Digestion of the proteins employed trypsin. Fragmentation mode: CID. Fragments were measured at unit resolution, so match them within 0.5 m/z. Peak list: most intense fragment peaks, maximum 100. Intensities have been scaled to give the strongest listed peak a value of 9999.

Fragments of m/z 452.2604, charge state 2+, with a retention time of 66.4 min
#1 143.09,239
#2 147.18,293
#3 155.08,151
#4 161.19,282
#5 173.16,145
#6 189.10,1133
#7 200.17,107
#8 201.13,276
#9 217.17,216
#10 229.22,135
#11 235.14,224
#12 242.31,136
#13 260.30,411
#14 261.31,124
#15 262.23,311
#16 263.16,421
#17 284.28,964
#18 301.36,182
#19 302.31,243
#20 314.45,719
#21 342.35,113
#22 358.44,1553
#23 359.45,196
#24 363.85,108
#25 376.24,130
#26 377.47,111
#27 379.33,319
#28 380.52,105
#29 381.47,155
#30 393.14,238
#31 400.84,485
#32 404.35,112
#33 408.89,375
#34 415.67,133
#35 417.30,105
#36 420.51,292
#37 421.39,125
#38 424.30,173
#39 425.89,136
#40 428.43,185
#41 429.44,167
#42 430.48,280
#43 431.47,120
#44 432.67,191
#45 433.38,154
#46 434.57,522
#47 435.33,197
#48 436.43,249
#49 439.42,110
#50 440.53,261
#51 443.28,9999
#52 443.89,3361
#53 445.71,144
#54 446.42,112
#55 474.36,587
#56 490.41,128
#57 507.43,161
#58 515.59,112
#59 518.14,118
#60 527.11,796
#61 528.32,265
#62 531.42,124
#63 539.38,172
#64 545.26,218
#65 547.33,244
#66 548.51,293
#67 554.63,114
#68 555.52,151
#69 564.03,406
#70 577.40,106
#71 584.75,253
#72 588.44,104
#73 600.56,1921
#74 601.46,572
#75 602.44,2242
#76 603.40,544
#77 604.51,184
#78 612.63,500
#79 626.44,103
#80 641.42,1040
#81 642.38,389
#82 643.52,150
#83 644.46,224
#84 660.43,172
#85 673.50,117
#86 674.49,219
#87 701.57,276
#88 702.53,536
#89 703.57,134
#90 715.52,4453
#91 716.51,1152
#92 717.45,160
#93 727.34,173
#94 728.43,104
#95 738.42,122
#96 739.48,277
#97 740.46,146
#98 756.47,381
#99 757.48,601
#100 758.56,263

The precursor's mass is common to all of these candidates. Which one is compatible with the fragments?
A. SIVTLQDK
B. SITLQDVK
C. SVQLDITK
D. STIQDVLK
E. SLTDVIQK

Answer: D
The b and y ions that match come to 10 for A, 9 for B, 6 for C, 15 for D and 9 for E.

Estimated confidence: 0.99
Annotated peaks: y1 (147.18), a2 (161.19), b2 (189.10), y2 (260.30), b3-H2O (284.28), b3 (302.31), y6++ (358.44), precursor-H2O++ (443.28), y4 (474.36), b5 (545.26), y5 (602.44), y5 isotope (603.40), b6 (644.46), y6 (715.52), y6 isotope (716.51), b7-H2O (739.48), b7 (757.48), b7 isotope (758.56)